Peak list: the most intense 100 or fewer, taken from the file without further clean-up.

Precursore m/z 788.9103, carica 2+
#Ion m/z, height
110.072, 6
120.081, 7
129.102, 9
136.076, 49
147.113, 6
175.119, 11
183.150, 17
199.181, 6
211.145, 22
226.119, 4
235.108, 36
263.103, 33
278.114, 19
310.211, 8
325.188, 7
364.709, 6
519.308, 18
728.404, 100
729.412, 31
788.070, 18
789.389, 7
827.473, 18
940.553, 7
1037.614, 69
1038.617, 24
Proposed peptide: DFYNPLVPEAQKR
Certainty: 99%
PTMs: none
Calculated monoisotopic mass: 1575.8045 Da
Precursor error: +1.0 ppm
Cleavages seen: 6 of 12
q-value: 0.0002
Source protein: Claudin-3 (Cldn3, Q9Z0G9)
Protein positions: 145-157
Protein's organism: Mus musculus
Precursor neutral mass: 1575.806 Da
Stretches of unproven order: D1-F2, Y3-N4, P8-K12
Fragment assignments: imm F = 120.081, imm Y = 136.076, y_1 = 175.119, internal PL-CO = 183.150, internal PL = 211.145, a_2 = 235.108, b_2 = 263.103, internal YN = 278.114, internal PLV = 310.211, internal NPL = 325.188, y_6^2 = 364.709, y_9^2 = 519.308, y_6 = 728.404, y_6 iso1 = 729.412, y_7 = 827.473, y_8 = 940.553, y_9 = 1037.614, y_9 iso1 = 1038.617

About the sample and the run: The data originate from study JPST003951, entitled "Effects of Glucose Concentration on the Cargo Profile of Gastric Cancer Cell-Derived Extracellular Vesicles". Sample from Mus musculus. Sample details: strain: GAN-KP gastric cancer cells; material: extracellular vesicles from conditioned medium. The proteins underwent trypsin digestion. The data come from Q Exactive.